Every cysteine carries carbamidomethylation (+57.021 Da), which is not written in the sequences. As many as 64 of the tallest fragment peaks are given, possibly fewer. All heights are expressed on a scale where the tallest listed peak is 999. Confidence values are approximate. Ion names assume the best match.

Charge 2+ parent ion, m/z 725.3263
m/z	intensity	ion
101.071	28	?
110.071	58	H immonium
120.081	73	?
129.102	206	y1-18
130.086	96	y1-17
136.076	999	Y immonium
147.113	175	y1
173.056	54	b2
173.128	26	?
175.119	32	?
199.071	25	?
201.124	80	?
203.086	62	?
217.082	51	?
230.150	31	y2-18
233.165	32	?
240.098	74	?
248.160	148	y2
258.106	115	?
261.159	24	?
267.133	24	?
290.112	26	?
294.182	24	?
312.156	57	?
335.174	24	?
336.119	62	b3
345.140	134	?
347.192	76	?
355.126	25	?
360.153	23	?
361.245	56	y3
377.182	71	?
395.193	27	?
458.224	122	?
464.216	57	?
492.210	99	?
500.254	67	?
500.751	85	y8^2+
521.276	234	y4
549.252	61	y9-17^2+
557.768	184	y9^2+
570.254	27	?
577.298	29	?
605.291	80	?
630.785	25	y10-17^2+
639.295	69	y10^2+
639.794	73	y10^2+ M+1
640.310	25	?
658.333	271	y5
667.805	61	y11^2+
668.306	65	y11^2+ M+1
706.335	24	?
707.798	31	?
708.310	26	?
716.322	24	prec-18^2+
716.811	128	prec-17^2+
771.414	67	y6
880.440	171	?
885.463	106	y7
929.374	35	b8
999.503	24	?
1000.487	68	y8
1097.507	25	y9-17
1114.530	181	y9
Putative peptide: DGYNN[Deamidated]NIHCLTK [65%]; else DGYN[Deamidated]NNIHCLTK [30%]; else DGYNNN[Deamidated]IHCLTK [5%]
Too few site-determining ions to place the modification firmly.
Measured neutral mass: 1448.638 Da

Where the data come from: The sample was prepared from Homo sapiens. Sample conditions: material: peripheral blood mononuclear cell nuclear extract; treatment: none (nuclear proteome); extract: nuclear extract, FASP digest; method: label-free, SAX fractionation; fraction: SAX pH 6. Peptides were generated by digestion with trypsin. These are HCD spectra.